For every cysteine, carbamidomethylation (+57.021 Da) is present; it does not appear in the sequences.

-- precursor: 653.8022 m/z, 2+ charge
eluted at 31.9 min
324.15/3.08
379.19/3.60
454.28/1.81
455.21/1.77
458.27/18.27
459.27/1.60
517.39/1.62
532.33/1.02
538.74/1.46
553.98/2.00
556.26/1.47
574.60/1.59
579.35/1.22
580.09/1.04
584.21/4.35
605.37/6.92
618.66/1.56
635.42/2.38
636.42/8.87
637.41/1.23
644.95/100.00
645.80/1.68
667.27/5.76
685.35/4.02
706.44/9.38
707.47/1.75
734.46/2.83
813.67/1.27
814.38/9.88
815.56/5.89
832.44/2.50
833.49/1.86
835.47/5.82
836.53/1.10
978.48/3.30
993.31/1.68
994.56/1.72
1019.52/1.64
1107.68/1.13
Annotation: {"324.15": "b3-NH3", "458.27": "y4", "459.27": "y4 iso1", "584.21": "b5-NH3", "605.37": "y5", "644.95": "precursor-H2O 2+", "685.35": "b6-NH3", "706.44": "y6", "707.47": "y6 iso1", "832.44": "b7-NH3", "835.47": "y7", "836.53": "y7 iso1"}
Peptide call: QPDMETFPVDK
Estimated confidence: fairly confident, 90%
Mods: none
Cleavages seen: 4 of 10
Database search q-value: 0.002
Neutral mass: 1305.590 Da

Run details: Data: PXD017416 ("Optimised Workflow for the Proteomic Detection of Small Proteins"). Sample: Bacillus subtilis subsp. subtilis str. 168. Sample details: strain: 168 trp+; material: cells (intracellular proteins); extract: Lys-C digest; method: LTQ Orbitrap Elite, CID. Peptide fragmentation: CID. Expect fragment mass errors of up to 0.5 m/z.